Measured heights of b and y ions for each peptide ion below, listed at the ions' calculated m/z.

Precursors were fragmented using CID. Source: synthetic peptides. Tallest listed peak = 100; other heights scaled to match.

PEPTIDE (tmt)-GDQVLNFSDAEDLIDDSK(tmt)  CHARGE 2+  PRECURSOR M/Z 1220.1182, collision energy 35
[376.276]=7 [y1], [402.219]=42 [b2], [463.308]=100 [y2], [530.277]=31 [b3], [578.335]=64 [y3], [629.346]=39 [b4], [675.335]=2 [y10²⁺], [693.362]=30 [y4], [742.430]=40 [b5], [806.446]=15 [y5]
[856.473]=42 [b6], [919.530]=93 [y6], [955.483]=1 [y15²⁺], [1003.541]=40 [b7], [1034.557]=29 [y7], [1090.573]=15 [b8], [1163.599]=12 [y8], [1205.600]=69 [b9], [1234.636]=88 [y9], [1276.637]=13 [b10]
[1349.663]=19 [y10], [1405.680]=25 [b11], [1436.695]=42 [y11], [1520.707]=88 [b12], [1583.764]=29 [y12], [1633.791]=17 [b13], [1697.807]=36 [y13], [1746.875]=23 [b14], [1810.891]=31 [y14], [1861.902]=49 [b15]
[1909.959]=7 [y15], [1976.929]=64 [b16]

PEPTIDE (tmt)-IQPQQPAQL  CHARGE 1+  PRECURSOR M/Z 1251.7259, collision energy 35
[428.250]=5 [y4], [471.313]=25 [b2], [556.309]=2 [y5], [684.367]=1 [y6], [696.424]=19 [b4], [781.420]=37 [y7], [824.483]=100 [b5], [909.479]=11 [y8], [921.536]=7 [b6], [992.573]=21 [b7]
[1120.631]=67 [b8]

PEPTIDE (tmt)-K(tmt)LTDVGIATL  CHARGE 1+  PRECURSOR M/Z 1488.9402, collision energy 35
[587.428]=13 [b1], [700.512]=7 [b2], [801.560]=6 [b3], [916.587]=100 [b4], [1015.655]=28 [b5], [1072.677]=26 [b6], [1185.761]=42 [b7], [1256.798]=33 [b8], [1357.846]=18 [b9]

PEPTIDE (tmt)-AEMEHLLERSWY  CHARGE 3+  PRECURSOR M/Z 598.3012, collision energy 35
[182.081]=1 [y1], [414.200]=100 [b5²⁺], [430.250]=5 [b2], [470.742]=33 [b6²⁺], [527.284]=11 [b7²⁺], [552.285]=13 [y8²⁺], [561.290]=5 [b3], [591.805]=5 [b8²⁺], [611.294]=4 [y4], [669.856]=6 [b9²⁺]
[682.327]=3 [y10²⁺], [690.333]=39 [b4], [713.372]=11 [b10²⁺], [740.336]=19 [y5], [806.411]=20 [b11²⁺], [827.392]=8 [b5], [853.420]=48 [y6], [966.504]=21 [y7]

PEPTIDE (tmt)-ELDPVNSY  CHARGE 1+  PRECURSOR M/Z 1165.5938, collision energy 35
[359.213]=5 [b1], [472.297]=6 [b2], [579.277]=3 [y5], [587.324]=100 [b3], [684.377]=2 [b4], [783.445]=13 [b5], [897.488]=15 [b6], [984.520]=15 [b7]

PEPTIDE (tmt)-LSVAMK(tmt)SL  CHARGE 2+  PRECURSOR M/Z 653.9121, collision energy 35
[343.254]=43 [b1], [430.286]=42 [b2], [482.789]=2 [y7²⁺], [529.355]=39 [b3], [544.849]=80 [b6²⁺], [576.392]=34 [y3], [588.365]=76 [b7²⁺], [600.392]=37 [b4], [707.432]=35 [y4], [731.432]=20 [b5]
[778.469]=72 [y5], [877.538]=31 [y6], [964.570]=100 [y7]

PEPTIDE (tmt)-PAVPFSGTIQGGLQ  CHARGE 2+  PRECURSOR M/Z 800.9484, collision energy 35
[260.160]=2 [y2], [317.182]=3 [y3], [327.223]=2 [b1], [374.203]=9 [y4], [398.260]=18 [b2], [497.328]=100 [b3], [502.262]=14 [y5], [594.381]=3 [b4], [615.346]=11 [y6], [716.394]=6 [y7]
[741.450]=26 [b5], [773.415]=37 [y8], [828.482]=9 [b6], [860.447]=15 [y9], [885.503]=11 [b7], [986.551]=8 [b8], [1007.516]=3 [y10], [1099.635]=37 [b9], [1104.568]=75 [y11], [1203.637]=5 [y12]
[1227.693]=18 [b10], [1284.715]=6 [b11], [1341.736]=9 [b12], [1454.820]=12 [b13]

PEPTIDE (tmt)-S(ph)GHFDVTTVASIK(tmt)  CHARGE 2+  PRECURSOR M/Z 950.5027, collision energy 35
[376.276]=58 [y1], [397.169]=10 [b1], [454.190]=2 [b2], [474.800]=2 [y7²⁺], [476.710]=1 [b6²⁺], [489.360]=19 [y2], [524.334]=1 [y8²⁺], [576.392]=38 [y3], [577.758]=10 [b8²⁺], [591.249]=10 [b3]
[647.429]=61 [y4], [655.382]=1 [y10²⁺], [662.810]=2 [b10²⁺], [706.326]=3 [b11²⁺], [723.911]=2 [y11²⁺], [738.317]=12 [b4], [746.497]=23 [y5], [752.422]=3 [y12²⁺], [762.868]=55 [b12²⁺], [847.545]=42 [y6]
[853.344]=68 [b5], [952.413]=1 [b6], [1047.661]=100 [y8], [1053.460]=2 [b7], [1154.508]=2 [b8], [1162.688]=29 [y9], [1253.577]=5 [b9], [1309.756]=21 [y10], [1324.614]=14 [b10], [1411.646]=2 [b11]
[1446.815]=7 [y11], [1503.837]=27 [y12], [1524.730]=6 [b12]